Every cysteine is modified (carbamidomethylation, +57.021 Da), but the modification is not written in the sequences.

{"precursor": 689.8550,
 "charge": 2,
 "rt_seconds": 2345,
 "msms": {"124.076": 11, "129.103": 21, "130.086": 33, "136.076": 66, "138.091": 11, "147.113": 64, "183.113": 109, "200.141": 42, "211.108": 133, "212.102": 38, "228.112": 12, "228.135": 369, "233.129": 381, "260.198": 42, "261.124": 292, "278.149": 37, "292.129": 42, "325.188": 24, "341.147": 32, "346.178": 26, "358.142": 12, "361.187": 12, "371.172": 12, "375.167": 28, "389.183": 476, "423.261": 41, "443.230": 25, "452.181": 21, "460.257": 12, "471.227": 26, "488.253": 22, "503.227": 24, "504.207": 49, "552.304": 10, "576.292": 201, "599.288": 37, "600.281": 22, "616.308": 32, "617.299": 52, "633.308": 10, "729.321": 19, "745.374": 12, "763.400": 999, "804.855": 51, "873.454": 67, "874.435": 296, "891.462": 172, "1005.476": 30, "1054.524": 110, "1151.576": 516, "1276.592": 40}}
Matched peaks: 147.113 y1; 260.198 y2; 423.261 y3; 552.304 y4; 763.400 y6; 891.462 y7; 1054.524 y8; 1151.576 y9; 576.292 y9++; 633.308 y10++; 228.135 b2; 325.188 b3; 488.253 b4; 616.308 b5; 129.103 y1-H2O; 130.086 y1-NH3; 873.454 y7-H2O; 874.435 y7-NH3; 211.108 b2-NH3; 471.227 b4-NH3; 599.288 b5-NH3; 200.141 a2; 460.257 a4; 212.102 int(NP); 233.129 int(PY-CO); 261.124 int(PY); 292.129 int(YQ); 341.147 int(PNE); 375.167 int(NPY); 389.183 int(PYQ); 503.227 int(NPYQ); 504.207 int(PNEY); 600.281 int(PYQPN); 617.299 int(PNEYL); 729.321 int(PYQPNE); 136.076 imm(Y)
Proposed peptide: INPYQPNEYLK
Chance of being right: 0.99
PTMs: none | Elemental formula: C64H95N15O19 | Precursor error: +1.9 ppm | Bond coverage: 9 of 10 | Protein match: Copine-7 (CPNE7, Q9UBL6) | Location: 405-415

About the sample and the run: The sample originates from Homo sapiens. Fragmentation mode: HCD.